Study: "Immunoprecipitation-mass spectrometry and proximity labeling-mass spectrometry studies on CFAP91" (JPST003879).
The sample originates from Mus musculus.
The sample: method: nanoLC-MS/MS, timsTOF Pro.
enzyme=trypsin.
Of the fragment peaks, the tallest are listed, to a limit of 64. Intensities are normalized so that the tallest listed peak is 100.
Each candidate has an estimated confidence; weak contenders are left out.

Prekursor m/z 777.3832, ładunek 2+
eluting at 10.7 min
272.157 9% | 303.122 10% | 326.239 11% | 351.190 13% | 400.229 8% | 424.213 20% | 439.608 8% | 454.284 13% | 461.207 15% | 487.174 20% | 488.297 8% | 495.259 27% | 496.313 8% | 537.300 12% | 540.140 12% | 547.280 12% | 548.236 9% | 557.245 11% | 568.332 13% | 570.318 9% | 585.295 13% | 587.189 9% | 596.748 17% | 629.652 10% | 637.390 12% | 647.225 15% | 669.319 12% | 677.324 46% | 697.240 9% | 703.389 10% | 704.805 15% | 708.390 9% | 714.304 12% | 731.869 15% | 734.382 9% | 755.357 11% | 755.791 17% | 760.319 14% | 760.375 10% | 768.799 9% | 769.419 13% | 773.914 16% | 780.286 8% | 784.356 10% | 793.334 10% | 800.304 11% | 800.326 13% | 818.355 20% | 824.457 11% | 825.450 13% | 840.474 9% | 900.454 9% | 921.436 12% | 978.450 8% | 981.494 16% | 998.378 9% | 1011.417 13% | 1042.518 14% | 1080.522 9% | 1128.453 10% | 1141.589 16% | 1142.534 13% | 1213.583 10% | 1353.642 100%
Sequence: SLPNENFQSLYNK 0.90
Mods: none | Matched intensity: 24% | Backbone bonds with an ion: 4 of 12 | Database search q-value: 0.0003
Fragment matches:
424.213  y3
537.300  y4
1142.534  y9
1353.642  y11
677.324  y11^2
734.382  y6-H2O
784.356  b7-H2O